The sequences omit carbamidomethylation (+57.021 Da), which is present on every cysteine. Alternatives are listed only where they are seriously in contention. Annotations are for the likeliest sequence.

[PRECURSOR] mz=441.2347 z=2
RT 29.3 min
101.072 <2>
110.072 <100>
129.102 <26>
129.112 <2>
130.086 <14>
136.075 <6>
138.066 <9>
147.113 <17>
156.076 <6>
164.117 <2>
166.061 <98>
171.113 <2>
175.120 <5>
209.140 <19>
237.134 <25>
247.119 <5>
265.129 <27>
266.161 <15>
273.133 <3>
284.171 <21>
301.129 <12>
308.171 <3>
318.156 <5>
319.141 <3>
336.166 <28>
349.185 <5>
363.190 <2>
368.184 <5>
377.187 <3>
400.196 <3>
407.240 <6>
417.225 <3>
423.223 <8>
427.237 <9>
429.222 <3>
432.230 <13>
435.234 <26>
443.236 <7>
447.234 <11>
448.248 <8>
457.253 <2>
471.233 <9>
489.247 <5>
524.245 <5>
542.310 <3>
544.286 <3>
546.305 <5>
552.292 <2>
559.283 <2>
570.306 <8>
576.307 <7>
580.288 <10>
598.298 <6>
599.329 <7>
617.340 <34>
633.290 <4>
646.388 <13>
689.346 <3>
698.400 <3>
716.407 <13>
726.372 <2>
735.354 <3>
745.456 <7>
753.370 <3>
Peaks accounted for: y1+ at 147.113 | y2+ at 284.171 | y3+ at 447.234 | y4+ at 546.305 | y5+ at 617.340 | y6+ at 716.407 | b1+ at 166.061 | b2+ at 265.129 | b3+ at 336.166 | b4+ at 435.234 | b5+ at 598.298 | b6+ at 735.354 | b6++ at 368.184 | y1-H2O+ at 129.102 | y1-NH3+ at 130.086 | y2-H2O+ at 266.161 | y3-H2O+ at 429.222 | b2-H2O+ at 247.119 | b3-H2O+ at 318.156 | b4-H2O+ at 417.225 | b5-H2O+ at 580.288 | a1+ at 138.066 | a2+ at 237.134 | a3+ at 308.171 | a4+ at 407.240 | a5+ at 570.306 | prec-H2O++ at 432.230 | internal VA at 171.113 | internal YH-CO at 273.133 | internal YH at 301.129 | internal VYH at 400.196 | internal AVYH at 471.233 | imm(H) at 110.072 | imm(Y) at 136.075
Interpretation: (fo)-HVAVYHK
Conf.: high
Also possible: none
Modifications: formylation on the N-terminus; Precursor mass error: -0.8 ppm; Explained intensity: 79%; Bond coverage: 6 of 6; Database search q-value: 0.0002

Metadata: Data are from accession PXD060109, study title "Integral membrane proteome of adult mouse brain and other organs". Source species: Mus musculus. The sample: genotype: wild type; material: skeletal muscle; extract: integral membrane fraction (carbonate-extracted); time: adult. Digestion of the proteins employed trypsin.